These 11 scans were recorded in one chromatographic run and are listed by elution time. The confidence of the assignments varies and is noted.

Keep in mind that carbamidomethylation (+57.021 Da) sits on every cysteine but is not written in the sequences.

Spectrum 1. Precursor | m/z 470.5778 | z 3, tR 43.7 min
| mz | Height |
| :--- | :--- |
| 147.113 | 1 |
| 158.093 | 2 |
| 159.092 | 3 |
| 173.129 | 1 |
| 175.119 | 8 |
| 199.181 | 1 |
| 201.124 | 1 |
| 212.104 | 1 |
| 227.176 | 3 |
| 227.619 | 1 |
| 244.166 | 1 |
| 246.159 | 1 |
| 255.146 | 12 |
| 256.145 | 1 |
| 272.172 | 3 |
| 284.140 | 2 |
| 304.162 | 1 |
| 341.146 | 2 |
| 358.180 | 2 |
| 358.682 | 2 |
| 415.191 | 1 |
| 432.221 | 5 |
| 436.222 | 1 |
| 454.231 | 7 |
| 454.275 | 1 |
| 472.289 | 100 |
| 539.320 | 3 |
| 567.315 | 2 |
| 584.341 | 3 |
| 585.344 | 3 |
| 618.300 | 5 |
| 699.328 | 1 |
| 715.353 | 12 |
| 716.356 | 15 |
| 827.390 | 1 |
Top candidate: LKN(-nh3)DIQPWQER, probability 70%
Matched peaks: 175.12 [y1], 304.16 [y2], 432.22 [y3], 618.30 [y4], 715.35 [y5], 358.18 [y5^2+], 454.23 [b4], 227.62 [b4^2+], 567.32 [b5], 158.09 [y1-17], 415.19 [y3-17], 436.22 [b4-18], 539.32 [a5], 341.15 [internal KN(-nh3)D], 159.09 [imm(W)]

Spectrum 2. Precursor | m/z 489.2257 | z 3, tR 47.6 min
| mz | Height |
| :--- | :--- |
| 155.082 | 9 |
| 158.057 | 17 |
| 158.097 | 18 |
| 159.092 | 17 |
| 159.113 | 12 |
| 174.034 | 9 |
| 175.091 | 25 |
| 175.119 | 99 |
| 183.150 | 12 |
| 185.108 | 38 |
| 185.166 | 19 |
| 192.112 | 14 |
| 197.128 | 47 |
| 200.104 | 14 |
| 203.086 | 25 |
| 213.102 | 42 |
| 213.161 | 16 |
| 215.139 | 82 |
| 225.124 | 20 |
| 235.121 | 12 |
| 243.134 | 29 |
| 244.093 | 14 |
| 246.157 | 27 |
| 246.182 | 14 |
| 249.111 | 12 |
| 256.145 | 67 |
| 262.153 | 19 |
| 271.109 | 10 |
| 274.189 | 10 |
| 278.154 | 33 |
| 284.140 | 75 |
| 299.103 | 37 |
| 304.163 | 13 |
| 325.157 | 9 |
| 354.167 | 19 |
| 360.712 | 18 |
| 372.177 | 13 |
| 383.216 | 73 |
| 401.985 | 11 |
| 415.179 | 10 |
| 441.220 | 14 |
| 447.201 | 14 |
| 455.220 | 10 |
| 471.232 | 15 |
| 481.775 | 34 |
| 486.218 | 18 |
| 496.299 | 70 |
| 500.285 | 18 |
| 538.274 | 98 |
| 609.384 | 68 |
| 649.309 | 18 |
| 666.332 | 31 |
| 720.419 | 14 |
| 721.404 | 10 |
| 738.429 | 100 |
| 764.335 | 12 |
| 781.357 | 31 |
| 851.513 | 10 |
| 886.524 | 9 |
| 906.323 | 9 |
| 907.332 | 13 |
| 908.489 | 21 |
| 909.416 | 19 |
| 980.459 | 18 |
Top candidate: (+26)-AWMAAQDQPHER, probability 85%
Matched peaks: 175.12 [y1], 304.16 [y2], 441.22 [y3], 538.27 [y4], 666.33 [y5], 781.36 [y6], 909.42 [y7], 980.46 [y8], 284.14 [b2], 415.18 [b3], 486.22 [b4], 649.31 [y5-17], 325.16 [y5-17^2+], 764.34 [y6-17], 256.15 [a2], 159.09 [imm(W)]

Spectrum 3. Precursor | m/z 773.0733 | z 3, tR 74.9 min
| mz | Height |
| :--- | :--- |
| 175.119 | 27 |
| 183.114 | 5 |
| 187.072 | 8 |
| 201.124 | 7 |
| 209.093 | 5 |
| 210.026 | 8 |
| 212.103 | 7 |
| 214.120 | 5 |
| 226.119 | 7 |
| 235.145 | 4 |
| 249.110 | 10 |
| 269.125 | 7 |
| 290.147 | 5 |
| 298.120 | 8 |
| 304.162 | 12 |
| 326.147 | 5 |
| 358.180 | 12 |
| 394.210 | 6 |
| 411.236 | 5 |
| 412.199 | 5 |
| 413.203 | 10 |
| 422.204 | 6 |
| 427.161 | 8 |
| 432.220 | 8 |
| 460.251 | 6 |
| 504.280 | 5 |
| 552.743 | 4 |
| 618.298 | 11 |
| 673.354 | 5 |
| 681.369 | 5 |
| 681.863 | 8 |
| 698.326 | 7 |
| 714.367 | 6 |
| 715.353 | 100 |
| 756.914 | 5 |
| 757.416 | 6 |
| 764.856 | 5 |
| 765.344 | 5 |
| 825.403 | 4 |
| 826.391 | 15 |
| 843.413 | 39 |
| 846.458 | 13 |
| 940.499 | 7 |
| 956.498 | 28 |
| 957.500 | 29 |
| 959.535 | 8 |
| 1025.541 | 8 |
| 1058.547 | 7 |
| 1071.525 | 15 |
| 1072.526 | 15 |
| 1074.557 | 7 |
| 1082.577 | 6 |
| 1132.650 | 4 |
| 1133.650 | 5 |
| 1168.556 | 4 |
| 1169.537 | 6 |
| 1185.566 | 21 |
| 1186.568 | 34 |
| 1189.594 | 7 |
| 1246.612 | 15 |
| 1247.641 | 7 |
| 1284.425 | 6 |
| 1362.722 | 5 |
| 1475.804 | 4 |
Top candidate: GPNGLD(-h2o)LNKLKNDIQPWQER, probability 35%
Matched peaks: 175.12 [y1], 304.16 [y2], 432.22 [y3], 618.30 [y4], 715.35 [y5], 358.18 [y5^2+], 843.41 [y6], 956.50 [y7], 1071.53 [y8], 1185.57 [y9], 269.13 [b3], 326.15 [b4], 1132.65 [b11], 681.37 [b13^2+], 698.33 [y5-17], 825.40 [y6-18], 826.39 [y6-17], 413.20 [y6-18^2+], 212.10 [internal PN], 226.12 [internal QP], 412.20 [internal QPW], 957.50 [y7 isotope], 1072.53 [y8 isotope], 1133.65 [b11 isotope]

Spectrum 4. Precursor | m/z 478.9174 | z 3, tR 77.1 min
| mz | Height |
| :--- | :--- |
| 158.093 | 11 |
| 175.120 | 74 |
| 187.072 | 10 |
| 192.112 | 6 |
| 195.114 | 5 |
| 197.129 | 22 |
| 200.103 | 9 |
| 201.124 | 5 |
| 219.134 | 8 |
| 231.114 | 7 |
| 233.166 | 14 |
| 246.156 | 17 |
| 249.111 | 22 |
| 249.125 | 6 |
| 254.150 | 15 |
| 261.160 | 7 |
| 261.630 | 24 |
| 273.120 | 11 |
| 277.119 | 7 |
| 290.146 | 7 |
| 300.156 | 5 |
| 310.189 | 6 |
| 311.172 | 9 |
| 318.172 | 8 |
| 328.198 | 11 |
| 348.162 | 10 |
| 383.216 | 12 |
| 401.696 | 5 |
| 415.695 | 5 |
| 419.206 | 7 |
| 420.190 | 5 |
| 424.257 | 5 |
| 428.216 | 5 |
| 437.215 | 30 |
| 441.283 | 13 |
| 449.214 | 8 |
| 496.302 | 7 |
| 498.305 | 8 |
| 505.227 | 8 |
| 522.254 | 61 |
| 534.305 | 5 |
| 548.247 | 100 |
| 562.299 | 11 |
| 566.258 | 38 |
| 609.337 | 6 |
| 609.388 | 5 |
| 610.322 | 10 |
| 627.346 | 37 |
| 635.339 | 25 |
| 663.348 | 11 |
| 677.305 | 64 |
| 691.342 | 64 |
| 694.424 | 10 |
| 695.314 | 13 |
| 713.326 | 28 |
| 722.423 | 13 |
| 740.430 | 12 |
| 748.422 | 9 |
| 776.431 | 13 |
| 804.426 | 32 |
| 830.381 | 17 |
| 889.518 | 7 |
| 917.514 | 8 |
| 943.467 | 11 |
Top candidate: KAQLGEIFE(-h2o)FDR, probability 65%
Matched peaks: 175.12 [y1], 290.15 [y2], 437.22 [y3], 548.25 [y4], 695.31 [y5], 348.16 [y5^2+], 328.20 [b3], 441.28 [b4], 498.31 [b5], 627.35 [b6], 740.43 [b7], 158.09 [y1-17], 273.12 [y2-17], 419.21 [y3-18], 420.19 [y3-17], 677.31 [y5-18], 310.19 [b3-18], 311.17 [b3-17], 424.26 [b4-17], 609.34 [b6-18], 610.32 [b6-17], 722.42 [b7-18], 187.07 [internal GE], 200.10 [internal AQ], 233.17 [internal IF-28], 261.16 [internal IF], 300.16 [internal LGE], 428.22 [internal QLGE]

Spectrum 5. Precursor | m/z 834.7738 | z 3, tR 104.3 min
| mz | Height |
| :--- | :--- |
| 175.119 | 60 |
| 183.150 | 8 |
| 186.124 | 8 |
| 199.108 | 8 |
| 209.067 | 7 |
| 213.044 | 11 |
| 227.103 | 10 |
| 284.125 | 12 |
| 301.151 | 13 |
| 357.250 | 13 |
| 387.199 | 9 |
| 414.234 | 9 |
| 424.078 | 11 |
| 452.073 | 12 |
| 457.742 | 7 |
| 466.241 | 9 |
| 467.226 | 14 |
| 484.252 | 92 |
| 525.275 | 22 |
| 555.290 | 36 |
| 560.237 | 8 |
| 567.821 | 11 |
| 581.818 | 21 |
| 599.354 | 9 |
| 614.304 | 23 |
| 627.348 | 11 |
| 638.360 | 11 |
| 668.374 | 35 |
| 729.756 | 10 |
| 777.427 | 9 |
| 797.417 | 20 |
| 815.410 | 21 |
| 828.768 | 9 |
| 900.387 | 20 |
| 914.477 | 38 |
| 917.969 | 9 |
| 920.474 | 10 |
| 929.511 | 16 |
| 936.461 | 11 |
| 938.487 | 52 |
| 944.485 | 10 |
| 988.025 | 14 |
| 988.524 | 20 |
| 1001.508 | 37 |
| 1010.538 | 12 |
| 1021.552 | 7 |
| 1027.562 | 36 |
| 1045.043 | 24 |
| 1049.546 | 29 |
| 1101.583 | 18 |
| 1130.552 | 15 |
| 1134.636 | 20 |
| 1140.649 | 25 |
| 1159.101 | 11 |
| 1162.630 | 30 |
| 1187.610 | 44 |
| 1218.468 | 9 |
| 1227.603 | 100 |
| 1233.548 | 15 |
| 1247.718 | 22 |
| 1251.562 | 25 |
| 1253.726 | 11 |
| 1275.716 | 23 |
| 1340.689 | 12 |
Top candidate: no confident match

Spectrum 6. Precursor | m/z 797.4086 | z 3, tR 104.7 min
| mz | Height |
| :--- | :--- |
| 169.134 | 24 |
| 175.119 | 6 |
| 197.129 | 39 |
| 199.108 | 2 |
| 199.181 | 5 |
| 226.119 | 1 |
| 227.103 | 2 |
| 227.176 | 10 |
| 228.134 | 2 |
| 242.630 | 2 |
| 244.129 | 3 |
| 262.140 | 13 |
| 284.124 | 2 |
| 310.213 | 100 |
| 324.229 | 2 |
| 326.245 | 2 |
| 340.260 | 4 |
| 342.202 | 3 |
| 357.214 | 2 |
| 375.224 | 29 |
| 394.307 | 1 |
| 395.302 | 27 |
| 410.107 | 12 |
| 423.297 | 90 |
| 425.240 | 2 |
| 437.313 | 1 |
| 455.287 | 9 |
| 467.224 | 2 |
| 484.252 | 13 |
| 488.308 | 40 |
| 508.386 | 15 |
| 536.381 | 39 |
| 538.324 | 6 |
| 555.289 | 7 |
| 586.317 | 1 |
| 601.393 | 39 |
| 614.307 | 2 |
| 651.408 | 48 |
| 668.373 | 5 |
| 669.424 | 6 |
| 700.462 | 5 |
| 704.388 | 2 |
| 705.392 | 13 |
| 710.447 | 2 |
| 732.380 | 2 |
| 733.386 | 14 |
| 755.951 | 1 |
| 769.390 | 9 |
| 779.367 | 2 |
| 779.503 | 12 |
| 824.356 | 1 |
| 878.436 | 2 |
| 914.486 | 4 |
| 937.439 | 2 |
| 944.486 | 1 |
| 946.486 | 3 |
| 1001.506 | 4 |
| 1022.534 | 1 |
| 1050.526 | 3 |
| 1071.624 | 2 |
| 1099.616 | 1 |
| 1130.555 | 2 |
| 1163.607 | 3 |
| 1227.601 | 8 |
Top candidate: no peptide assigned

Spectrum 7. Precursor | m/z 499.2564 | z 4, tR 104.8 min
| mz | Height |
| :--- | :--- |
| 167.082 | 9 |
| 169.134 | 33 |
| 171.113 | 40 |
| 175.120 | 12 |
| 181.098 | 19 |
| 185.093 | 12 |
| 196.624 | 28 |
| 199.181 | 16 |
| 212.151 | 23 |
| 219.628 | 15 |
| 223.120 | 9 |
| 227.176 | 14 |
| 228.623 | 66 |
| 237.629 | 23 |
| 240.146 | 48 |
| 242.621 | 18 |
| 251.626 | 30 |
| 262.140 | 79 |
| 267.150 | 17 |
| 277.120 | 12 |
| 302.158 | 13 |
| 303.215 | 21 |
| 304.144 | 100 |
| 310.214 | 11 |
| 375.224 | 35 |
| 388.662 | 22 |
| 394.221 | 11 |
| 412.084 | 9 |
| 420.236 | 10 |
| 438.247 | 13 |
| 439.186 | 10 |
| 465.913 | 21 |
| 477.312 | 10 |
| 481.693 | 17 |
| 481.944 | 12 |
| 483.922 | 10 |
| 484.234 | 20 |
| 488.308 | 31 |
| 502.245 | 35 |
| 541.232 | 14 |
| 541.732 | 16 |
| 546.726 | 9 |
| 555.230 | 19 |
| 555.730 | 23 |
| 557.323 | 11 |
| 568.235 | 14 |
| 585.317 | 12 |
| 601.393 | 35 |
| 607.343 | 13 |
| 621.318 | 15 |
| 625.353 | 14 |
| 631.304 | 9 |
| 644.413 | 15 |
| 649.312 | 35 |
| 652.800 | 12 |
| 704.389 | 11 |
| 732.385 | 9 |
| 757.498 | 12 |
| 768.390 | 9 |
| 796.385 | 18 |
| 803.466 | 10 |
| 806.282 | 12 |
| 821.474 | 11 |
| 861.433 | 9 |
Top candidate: unknown

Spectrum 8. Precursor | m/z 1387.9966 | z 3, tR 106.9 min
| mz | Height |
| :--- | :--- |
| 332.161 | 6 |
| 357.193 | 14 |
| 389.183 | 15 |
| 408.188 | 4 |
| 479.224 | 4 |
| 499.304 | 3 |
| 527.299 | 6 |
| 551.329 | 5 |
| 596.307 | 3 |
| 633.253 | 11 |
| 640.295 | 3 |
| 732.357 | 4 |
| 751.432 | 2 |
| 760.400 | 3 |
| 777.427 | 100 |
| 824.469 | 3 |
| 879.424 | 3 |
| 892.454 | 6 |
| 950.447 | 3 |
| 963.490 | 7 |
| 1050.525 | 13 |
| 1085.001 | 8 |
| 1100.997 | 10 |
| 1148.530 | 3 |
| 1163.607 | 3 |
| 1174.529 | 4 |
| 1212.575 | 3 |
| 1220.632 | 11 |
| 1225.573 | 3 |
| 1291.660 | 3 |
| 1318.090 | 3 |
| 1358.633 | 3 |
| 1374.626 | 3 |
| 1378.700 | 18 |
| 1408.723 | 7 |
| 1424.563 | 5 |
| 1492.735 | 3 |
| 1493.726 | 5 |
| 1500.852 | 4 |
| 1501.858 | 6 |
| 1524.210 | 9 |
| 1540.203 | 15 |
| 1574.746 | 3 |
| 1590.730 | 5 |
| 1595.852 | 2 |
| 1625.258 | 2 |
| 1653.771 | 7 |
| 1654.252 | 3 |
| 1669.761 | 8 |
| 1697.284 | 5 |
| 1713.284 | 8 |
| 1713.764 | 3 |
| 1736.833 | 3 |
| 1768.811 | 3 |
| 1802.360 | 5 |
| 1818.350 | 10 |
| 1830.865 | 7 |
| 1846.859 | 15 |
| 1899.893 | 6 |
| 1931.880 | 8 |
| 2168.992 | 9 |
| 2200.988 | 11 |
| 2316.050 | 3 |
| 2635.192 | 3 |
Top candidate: GLWLGPLSGTTPAYLTGEFPGDYGW(diox)DSAGLSADPETFKR, probability 40%
Matched peaks: 551.33 [y4], 777.43 [y6], 892.45 [y7], 963.49 [y8], 1050.53 [y9], 1163.61 [y10], 1220.63 [y11], 1291.66 [y12], 1378.70 [y13], 1493.73 [y14], 1768.81 [y16], 1931.88 [y17], 2200.99 [y20], 1101.00 [y20^2+], 1174.53 [y21^2+], 1318.09 [y24^2+], 1374.63 [y25^2+], 1540.20 [y28^2+], 1590.73 [y29^2+], 1669.76 [y31^2+], 1713.28 [y32^2+], 1818.35 [y34^2+], 1846.86 [y35^2+], 357.19 [b3], 527.30 [b5], 824.47 [b8], 760.40 [y6-17], 499.30 [a5], 332.16 [internal PAY]

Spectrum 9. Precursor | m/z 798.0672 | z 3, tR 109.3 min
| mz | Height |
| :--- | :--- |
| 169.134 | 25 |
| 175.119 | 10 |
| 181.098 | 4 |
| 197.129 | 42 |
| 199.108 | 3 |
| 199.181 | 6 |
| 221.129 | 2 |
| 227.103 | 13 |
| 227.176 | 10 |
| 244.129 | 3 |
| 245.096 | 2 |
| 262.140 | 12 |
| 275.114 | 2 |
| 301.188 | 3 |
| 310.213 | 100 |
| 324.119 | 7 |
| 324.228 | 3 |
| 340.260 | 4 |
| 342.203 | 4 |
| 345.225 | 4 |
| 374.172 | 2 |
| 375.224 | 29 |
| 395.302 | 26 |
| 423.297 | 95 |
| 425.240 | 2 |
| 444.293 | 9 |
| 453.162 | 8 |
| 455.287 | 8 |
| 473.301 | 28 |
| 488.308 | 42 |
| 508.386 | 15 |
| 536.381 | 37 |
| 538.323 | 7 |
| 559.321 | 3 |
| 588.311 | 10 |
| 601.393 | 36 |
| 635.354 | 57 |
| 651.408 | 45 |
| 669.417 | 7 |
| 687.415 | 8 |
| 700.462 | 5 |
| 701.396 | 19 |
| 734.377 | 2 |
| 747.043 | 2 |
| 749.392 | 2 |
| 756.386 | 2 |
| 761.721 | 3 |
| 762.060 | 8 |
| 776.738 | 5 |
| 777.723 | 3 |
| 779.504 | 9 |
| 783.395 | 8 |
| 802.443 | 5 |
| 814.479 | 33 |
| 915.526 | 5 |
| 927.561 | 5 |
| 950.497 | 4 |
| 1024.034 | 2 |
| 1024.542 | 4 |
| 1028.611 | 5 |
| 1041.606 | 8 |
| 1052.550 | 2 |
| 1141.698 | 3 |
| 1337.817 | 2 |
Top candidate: M(ox)PTFFETFPVLLLDKDGIVR with a calcium ion in place of two protons (+37.947 Da); the site is not settled, probability 40%
Matched peaks: 175.12 [y1], 444.29 [y4], 559.32 [y5], 687.42 [y6], 802.44 [y7], 915.53 [y8], 1028.61 [y9], 1141.70 [y10], 1337.82 [y12], 669.42 [y12^2+], 950.50 [y16^2+], 1024.03 [y17^2+], 245.10 [b2], 181.10 [b2-64], 776.74 [precursor-64^3+], 1024.54 [y17^2+ isotope]

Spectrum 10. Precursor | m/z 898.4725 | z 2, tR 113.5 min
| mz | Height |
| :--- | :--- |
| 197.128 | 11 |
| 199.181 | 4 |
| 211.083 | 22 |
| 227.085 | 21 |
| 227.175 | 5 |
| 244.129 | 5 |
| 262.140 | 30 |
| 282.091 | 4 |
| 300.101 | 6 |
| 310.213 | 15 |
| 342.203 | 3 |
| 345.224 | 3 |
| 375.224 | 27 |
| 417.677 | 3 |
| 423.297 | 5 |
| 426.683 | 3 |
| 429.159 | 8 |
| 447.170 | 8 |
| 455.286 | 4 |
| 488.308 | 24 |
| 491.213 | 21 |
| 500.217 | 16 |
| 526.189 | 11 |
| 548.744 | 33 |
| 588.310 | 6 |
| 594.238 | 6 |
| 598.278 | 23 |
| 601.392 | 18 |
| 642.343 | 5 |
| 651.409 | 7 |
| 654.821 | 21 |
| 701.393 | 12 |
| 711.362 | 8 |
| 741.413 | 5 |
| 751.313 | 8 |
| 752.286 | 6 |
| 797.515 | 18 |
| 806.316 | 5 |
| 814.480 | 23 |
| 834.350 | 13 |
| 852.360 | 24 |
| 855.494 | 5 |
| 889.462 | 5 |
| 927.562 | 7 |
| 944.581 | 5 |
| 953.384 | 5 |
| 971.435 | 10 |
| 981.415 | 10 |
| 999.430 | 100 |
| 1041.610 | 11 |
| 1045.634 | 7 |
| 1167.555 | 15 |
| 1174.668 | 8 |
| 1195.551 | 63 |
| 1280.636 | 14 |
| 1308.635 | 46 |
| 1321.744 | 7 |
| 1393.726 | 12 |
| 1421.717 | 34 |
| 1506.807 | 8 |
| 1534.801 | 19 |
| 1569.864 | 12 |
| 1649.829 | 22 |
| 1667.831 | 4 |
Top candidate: no confident match

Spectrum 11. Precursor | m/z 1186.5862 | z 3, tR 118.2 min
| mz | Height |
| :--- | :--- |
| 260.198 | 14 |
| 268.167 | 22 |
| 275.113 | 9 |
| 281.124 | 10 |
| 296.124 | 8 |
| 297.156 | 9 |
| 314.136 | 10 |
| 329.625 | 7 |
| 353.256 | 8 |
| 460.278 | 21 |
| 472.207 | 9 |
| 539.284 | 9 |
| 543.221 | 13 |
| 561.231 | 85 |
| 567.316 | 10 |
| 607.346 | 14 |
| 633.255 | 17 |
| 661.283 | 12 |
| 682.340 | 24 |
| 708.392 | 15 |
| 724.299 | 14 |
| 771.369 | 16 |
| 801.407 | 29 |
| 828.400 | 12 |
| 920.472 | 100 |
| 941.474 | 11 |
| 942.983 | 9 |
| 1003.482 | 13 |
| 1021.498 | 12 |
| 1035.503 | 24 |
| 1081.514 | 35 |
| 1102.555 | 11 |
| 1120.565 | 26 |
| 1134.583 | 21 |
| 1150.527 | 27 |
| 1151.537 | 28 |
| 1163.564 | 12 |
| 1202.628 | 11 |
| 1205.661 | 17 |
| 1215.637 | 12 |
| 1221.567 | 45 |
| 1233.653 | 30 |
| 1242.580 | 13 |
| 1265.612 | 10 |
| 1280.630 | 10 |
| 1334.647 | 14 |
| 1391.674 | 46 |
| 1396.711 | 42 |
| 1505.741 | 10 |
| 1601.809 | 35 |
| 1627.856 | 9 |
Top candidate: VN(-nh3)GGPLGEGLDKLYPGGSFDPLGLADDPDTFAELK, probability 30%
Matched peaks: 260.20 [y2], 460.28 [y4], 607.35 [y5], 708.39 [y6], 920.47 [y8], 1035.50 [y9], 1150.53 [y10], 1221.57 [y11], 1334.65 [y12], 1391.67 [y13], 1601.81 [y15], 801.41 [y15^2+], 1081.51 [y21^2+], 1120.57 [b12], 1233.65 [b13], 1396.71 [b14], 1102.56 [b12-18], 1215.64 [b13-18], 1205.66 [a13], 268.17 [internal GPL], 296.12 [internal PDT-18], 314.14 [internal PDT], 561.23 [internal PGGSFD], 567.32 [internal PLGEGL], 661.28 [internal PDTFAE], 1151.54 [y10 isotope]

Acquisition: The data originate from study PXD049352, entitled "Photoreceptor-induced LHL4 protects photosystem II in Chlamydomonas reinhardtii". Taxonomy: Chlamydomonas reinhardtii. Mildly lysed cells crosslinked with DMTMM, thylakoids purified and separated by BN-PAGE; LHL4 bands excised, re-crosslinked, in-gel digested; 180 min LC gradient, Orbitrap Exploris 480, stepped HCD, charge 3-8. The peptides come from proteins digested with trypsin. Instrument = Orbitrap Exploris 480.